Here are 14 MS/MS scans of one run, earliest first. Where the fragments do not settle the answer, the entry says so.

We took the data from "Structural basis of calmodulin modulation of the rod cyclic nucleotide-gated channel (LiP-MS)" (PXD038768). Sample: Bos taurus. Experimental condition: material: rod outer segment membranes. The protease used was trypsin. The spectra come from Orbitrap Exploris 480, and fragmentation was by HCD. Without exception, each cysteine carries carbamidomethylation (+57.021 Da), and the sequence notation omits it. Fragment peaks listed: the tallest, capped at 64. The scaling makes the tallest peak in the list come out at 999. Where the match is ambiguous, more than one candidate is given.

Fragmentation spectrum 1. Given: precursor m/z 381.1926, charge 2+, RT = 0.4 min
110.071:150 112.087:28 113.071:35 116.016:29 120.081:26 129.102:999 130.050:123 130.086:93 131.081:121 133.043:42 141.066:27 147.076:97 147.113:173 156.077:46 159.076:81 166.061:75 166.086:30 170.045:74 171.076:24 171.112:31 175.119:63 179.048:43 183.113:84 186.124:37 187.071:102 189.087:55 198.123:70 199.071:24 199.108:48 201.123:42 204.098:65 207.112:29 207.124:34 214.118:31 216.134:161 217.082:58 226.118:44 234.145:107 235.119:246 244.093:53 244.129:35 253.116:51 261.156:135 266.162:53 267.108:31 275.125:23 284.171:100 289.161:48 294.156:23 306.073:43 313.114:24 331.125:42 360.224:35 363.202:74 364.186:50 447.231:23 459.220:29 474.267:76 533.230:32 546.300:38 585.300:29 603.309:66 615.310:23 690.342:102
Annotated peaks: no assignments
First choice: none found

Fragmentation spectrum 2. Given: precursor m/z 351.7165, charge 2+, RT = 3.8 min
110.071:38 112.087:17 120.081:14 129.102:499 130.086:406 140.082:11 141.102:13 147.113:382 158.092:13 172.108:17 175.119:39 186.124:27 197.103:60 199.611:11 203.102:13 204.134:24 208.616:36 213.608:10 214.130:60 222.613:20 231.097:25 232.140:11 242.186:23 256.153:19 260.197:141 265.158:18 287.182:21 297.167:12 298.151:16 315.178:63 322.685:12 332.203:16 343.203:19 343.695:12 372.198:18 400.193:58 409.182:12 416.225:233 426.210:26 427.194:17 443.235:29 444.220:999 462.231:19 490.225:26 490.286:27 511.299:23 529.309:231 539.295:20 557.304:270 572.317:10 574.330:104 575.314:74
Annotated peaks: no assignments
First choice: none found

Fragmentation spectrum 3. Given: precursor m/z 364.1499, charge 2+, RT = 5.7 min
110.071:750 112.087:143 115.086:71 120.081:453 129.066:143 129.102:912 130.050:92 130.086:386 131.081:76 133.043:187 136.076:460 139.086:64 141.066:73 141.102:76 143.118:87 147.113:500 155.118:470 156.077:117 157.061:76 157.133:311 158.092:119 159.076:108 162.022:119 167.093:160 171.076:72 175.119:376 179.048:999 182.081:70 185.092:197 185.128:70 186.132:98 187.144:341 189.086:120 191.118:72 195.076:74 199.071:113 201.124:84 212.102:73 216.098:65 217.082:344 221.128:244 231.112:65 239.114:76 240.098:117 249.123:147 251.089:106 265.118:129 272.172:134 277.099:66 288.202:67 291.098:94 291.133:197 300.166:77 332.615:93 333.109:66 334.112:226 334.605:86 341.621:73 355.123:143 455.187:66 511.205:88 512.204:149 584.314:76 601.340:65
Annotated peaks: no assignments
First choice: unidentified

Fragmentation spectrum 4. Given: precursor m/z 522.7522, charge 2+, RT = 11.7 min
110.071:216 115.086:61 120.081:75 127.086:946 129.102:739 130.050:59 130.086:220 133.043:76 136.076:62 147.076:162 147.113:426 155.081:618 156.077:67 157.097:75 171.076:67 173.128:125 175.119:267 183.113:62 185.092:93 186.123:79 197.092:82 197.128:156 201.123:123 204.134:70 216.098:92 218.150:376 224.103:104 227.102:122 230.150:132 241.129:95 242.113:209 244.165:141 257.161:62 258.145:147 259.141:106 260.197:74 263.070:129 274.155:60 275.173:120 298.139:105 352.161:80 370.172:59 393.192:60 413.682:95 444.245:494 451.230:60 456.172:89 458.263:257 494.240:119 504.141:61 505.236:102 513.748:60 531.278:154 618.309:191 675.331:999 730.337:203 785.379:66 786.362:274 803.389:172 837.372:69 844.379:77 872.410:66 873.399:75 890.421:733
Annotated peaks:
- 147.113: y1 +K
- 275.173: y2 +Q
- 730.337: y6
- 844.379: y7 +N
- 201.123: b2 +VT
- 129.102: y1-H2O
- 130.086: y1-NH3
- 257.161: y2-H2O
- 258.145: y2-NH3
- 183.113: b2-H2O
- 298.139: b3-NH3
- 173.128: a2
- 513.748: prec-H2O 2+
First choice: VTNPNEDQK
Confidence in the match: 80%

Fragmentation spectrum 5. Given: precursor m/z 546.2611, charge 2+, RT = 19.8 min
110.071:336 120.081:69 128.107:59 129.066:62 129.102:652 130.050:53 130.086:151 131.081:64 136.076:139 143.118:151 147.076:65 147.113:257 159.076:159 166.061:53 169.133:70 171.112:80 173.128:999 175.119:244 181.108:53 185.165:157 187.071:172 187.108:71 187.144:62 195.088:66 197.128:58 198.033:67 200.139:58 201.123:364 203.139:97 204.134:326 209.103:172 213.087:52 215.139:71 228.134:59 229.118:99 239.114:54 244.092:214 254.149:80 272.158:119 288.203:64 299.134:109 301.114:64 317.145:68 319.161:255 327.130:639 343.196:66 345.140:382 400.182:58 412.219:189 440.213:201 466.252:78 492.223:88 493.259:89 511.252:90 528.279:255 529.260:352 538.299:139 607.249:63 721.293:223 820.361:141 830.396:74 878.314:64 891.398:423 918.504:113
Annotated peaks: no assignments
First choice: no confident match

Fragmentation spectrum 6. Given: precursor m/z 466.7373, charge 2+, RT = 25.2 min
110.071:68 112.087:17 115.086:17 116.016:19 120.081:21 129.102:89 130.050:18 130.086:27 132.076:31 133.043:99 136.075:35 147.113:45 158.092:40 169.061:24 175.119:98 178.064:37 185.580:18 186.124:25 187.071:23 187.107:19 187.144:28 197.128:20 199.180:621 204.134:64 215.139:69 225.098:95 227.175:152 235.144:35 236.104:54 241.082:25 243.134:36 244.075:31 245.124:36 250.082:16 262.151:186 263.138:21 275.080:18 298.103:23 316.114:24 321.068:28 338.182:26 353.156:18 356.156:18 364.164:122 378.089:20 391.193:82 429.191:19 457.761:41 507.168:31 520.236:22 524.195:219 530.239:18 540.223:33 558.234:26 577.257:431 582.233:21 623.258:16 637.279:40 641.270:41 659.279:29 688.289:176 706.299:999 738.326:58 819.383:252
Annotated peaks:
- 175.119: y1 +R
- 262.151: y2 +S
- 391.193: y3 +E
- 520.236: y4 +E
- 577.257: y5 +G
- 706.299: y6 +E
- 819.383: y7 +L
- 227.175: b2 +LL
- 158.092: y1-NH3
- 245.124: y2-NH3
- 688.289: y6-H2O
- 199.180: a2
- 169.061: internal EG-H2O
- 187.071: internal EG
- 215.139: internal LE-CO
- 243.134: internal LE
- 298.103: internal EGE-H2O
- 316.114: internal EGE
- 112.087: R-NH3 immonium
First choice: LLEGEESR
Confidence in the match: 99%
Mods: none; Monoisotopic mass: 931.4611 Da; Stretches of unproven order: none

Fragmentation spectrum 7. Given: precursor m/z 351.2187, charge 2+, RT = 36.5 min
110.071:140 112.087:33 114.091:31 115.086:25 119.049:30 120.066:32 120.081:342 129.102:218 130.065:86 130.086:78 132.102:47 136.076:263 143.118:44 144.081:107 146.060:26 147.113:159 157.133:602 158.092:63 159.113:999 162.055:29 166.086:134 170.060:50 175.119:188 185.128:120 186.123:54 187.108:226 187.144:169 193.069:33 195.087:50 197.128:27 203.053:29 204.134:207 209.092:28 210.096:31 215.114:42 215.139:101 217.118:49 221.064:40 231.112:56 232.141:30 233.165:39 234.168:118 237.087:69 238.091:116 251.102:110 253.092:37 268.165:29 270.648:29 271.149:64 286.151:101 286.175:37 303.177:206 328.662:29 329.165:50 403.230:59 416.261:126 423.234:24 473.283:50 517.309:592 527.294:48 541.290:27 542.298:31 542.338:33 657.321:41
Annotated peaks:
- 175.119: y1 +R
- 232.141: y2 +G
- 303.177: y3 +A
- 416.261: y4 +I
- 517.309: y5 +T
- 185.128: b2 +AI
- 286.175: b3 +T
- 158.092: y1-NH3
- 215.114: y2-NH3
- 286.151: y3-NH3
- 268.165: b3-H2O
- 157.133: a2
- 112.087: R-NH3 immonium
First choice: AITIAGR
Confidence in the match: 80%

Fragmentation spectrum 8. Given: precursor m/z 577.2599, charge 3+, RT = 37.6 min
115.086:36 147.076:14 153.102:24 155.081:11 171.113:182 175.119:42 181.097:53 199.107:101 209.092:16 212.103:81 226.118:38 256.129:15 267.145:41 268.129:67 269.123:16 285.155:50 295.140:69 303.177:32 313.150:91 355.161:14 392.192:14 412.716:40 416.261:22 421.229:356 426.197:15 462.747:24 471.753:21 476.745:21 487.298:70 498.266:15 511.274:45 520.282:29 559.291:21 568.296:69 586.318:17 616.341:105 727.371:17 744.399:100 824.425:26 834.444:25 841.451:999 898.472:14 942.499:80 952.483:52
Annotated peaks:
- 586.318: y6
- 285.155: y6-NH3 2+
First choice: GHIISDGGCSCPGDVAK
Confidence in the match: 60%
Probable second peptide in the scan: GGPTPQEAIQR, 2+, precursor 577.30. Ions: y1 175.119, b3 212.103, y2 303.177, b4 313.150, y3 416.261, y4 487.298, y5 616.341, y6 744.399, y7 841.451, y8 942.499

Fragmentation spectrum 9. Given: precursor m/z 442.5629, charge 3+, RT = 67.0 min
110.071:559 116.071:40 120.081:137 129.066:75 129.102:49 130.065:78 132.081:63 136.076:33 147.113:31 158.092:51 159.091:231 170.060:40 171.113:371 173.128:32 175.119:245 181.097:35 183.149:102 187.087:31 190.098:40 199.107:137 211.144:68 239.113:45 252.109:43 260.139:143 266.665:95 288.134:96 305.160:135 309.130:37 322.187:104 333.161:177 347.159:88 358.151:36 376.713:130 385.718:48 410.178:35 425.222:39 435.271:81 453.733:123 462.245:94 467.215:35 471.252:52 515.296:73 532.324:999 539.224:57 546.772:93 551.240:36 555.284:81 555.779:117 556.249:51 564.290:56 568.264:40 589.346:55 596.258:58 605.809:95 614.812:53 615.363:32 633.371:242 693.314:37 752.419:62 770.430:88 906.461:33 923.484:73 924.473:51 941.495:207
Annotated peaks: no assignments
First choice: no peptide assigned

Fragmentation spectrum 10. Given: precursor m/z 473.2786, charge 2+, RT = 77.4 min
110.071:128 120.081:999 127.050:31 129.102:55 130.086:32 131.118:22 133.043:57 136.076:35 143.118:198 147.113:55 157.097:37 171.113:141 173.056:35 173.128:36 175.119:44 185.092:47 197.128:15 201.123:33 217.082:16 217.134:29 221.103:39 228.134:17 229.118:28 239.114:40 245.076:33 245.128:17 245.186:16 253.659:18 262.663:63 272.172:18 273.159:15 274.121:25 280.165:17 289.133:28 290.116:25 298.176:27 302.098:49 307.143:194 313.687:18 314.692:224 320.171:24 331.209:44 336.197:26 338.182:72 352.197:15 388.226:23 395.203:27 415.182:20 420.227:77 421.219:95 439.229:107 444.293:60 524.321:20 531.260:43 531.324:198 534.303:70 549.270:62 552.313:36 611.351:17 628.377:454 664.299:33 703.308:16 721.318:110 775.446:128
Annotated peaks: no assignments
First choice: unidentified
Some peaks fit a peptide that may have been co-isolated: SLHTLFGDELCK, 3+, precursor 473.90. Ions: y1 147.113, b2 201.123, y2 307.143, b3 338.182, y3 420.227, b4 439.229, y4 549.270, b5 552.313, y5 664.299, y6 721.318

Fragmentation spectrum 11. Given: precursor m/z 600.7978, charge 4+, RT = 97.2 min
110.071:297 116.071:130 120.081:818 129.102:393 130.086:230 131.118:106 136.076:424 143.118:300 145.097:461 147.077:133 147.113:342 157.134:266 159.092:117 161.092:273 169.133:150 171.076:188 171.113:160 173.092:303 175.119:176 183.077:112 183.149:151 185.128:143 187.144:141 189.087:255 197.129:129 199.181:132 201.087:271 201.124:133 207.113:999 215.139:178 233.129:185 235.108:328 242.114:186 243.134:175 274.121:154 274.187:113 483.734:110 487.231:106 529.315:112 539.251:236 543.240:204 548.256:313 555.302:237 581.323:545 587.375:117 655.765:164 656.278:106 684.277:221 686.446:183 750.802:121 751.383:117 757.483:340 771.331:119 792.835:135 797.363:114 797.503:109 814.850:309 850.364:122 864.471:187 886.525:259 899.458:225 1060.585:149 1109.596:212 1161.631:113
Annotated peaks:
- 147.113: y1 +K
- 899.458: y9
- 1109.596: y11 +PL
- 555.302: y11 2+
- 235.108: b2 +SF
- 129.102: y1-H2O
- 130.086: y1-NH3
- 215.139: y4-NH3 2+
- 207.113: a2
- 110.071: H immonium
- 120.081: F immonium
- 136.076: Y immonium
First choice: SFLCGSEHLPYPLGSHDGLSVK
Confidence in the match: 60%

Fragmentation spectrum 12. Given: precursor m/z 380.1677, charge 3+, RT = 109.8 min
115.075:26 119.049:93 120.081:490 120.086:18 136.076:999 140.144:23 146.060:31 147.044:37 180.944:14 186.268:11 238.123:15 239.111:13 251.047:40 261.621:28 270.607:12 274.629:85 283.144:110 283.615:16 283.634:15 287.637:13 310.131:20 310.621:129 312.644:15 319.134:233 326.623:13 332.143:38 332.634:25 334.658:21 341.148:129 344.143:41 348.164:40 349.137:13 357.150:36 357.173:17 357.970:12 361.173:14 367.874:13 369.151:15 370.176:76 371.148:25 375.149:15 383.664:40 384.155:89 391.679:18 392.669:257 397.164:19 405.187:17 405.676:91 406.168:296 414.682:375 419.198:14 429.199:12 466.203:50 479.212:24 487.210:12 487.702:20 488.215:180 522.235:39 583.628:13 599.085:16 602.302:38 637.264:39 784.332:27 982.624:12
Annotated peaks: no assignments
First choice: unknown

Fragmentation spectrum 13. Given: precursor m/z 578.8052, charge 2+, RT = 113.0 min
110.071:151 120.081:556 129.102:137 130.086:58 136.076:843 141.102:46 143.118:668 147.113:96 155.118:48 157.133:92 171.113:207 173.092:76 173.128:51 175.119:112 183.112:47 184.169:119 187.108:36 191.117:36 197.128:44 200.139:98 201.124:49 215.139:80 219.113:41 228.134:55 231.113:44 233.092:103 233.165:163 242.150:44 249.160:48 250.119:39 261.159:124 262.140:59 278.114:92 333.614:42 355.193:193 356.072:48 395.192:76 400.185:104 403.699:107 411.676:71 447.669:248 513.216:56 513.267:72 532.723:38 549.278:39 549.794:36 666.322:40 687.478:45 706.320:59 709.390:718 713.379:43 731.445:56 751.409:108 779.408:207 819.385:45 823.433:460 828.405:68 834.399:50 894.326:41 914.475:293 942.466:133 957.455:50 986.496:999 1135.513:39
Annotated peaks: no assignments
First choice: no peptide assigned

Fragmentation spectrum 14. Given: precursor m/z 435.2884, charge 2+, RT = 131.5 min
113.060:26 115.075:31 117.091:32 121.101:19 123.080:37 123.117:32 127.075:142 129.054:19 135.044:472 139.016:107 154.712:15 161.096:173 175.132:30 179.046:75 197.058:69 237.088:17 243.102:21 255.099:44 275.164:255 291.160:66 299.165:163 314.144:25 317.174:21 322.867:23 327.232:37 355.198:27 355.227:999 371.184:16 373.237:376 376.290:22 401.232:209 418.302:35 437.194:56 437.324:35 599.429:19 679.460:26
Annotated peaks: no assignments
First choice: none found